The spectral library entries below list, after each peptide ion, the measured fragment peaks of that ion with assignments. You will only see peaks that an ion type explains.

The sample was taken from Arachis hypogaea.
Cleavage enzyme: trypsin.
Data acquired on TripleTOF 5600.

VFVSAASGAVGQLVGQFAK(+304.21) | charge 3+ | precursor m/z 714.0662
219.149 Th / 84.3 a2
247.142 Th / 63.4 b2
346.214 Th / 50.5 b3
451.320 Th / 100.0 y1
504.349 Th / 46.5 y2-H2O
522.347 Th / 84.4 y2
662.361 Th / 37.7 b7
669.419 Th / 94.5 y3
701.363 Th / 46.1 b8-H2O
719.378 Th / 42.9 b8
790.414 Th / 77.3 b9
854.482 Th / 93.4 y15 2+
854.510 Th / 80.9 y5
953.571 Th / 33.7 y6
Posterior probability: 99%

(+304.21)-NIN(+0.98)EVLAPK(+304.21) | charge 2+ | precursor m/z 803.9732
419.252 Th / 100.0 b1
451.325 Th / 22.1 y1
504.349 Th / 20.2 a2
532.335 Th / 49.1 b2
548.370 Th / 94.2 y2
619.409 Th / 28.7 y3
732.497 Th / 31.2 y4
776.409 Th / 57.9 b4
831.557 Th / 28.3 y5
875.469 Th / 39.8 b5
942.584 Th / 15.5 y6-H2O
960.611 Th / 38.2 y6
988.551 Th / 40.0 b6
1059.598 Th / 27.0 b7
Posterior probability: 99%

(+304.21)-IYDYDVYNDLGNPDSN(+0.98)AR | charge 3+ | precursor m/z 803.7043
136.075 Th / 83.0 immonium Y
158.094 Th / 9.4 y1-NH3
175.120 Th / 13.9 y1
229.130 Th / 8.3 y2-NH3
230.078 Th / 7.8 int(ND)
246.157 Th / 70.3 y2
393.139 Th / 18.0 int(YND)
418.292 Th / 68.0 b1
448.210 Th / 38.3 y4
563.244 Th / 6.7 y5
581.362 Th / 13.5 b2
642.283 Th / 9.3 y6-H2O
660.284 Th / 52.6 y6
696.383 Th / 45.0 b3
757.297 Th / 6.0 y7-NH3
774.330 Th / 15.0 y7
814.321 Th / 5.6 y8-NH3
831.347 Th / 66.3 y8
944.445 Th / 15.8 y9
974.482 Th / 100.0 b5
1059.470 Th / 7.9 y10
1073.547 Th / 27.4 b6
1173.519 Th / 7.9 y11
Posterior probability: 99%